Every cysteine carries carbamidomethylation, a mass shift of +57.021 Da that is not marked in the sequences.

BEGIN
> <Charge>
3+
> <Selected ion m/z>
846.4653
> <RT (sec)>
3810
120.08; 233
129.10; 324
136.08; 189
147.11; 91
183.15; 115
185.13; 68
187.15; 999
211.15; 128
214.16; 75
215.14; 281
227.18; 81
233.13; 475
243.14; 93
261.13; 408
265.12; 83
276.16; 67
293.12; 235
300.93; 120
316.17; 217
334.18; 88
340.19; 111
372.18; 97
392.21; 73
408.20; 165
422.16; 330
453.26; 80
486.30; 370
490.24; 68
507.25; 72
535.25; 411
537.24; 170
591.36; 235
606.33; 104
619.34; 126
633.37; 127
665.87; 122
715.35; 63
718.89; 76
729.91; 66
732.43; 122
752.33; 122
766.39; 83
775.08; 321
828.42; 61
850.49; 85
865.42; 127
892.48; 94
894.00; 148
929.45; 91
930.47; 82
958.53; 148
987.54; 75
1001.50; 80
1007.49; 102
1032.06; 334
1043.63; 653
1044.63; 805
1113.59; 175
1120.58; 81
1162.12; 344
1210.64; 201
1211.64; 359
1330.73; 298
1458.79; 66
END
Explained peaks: 147.11 [y1 +K], 276.16 [y2 +E], 486.30 [y4 +PL], 633.37 [y5 +F], 892.48 [y7 +CV], 1007.49 [y8 +D], 1120.58 [y9 +I], 1330.73 [y11 +PI], 665.87 [y11²⁺], 729.91 [y12²⁺ +K], 850.49 [y15²⁺ +GAI], 894.00 [y16²⁺ +S], 958.53 [y17²⁺ +E], 1032.06 [y18²⁺ +F], 1113.59 [y19²⁺ +Y], 1162.12 [y20²⁺ +P], 775.08 [y20³⁺], 215.14 [b2 +TL], 129.10 [y1-H2O], 187.15 [a2], 340.19 [int(PLE)], 408.20 [int(PYF)], 537.24 [int(PYFE)], 120.08 [imm. F], 136.08 [imm. Y]
Best match: TLPYFESGAIKPIIDCVFPLEK - 0.99
Modifications: only the fixed ones
Molecular formula: C120H185N25O33S
Theoretical neutral mass: 2536.3287 Da
Intensity explained: 44%
Backbone bonds with an ion: 15 of 21
Probable second peptide in the scan: YEELIPEIIPAYLK (2+, m/z 845.98): 293.12 [b2], 422.16 [b3], 535.25 [b4], 591.36 [y5], 1043.63 [y9]

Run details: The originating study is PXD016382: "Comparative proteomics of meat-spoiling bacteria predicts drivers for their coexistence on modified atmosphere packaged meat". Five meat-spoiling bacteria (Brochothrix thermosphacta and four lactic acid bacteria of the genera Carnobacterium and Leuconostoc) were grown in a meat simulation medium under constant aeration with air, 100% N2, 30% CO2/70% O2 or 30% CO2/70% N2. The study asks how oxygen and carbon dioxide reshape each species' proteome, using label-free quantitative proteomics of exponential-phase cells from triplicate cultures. Sample conditions: material: bacterial cells; medium: meat simulation medium; time: exponential growth phase. The proteins underwent trypsin digestion. MS2 spectra: HCD, acquired on Q Exactive HF-X.